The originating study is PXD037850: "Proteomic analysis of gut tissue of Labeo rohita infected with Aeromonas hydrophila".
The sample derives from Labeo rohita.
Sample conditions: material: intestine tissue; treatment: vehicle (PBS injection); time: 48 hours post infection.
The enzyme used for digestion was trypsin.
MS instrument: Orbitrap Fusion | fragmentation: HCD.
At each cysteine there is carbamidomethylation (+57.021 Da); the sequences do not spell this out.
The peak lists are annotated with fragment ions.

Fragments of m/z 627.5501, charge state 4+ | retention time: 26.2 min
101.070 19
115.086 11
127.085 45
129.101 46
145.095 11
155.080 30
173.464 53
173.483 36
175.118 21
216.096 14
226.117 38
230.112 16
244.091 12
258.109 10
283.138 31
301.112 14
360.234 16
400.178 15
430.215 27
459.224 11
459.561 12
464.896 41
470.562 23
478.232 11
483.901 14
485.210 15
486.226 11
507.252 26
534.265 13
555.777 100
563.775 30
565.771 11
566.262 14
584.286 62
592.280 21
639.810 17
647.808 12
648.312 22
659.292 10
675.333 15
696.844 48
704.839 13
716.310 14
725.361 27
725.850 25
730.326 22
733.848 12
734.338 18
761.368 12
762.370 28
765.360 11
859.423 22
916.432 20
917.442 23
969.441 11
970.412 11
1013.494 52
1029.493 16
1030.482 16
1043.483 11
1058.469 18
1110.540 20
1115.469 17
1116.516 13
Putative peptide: no confident match
Precursor neutral mass: 2506.171 Da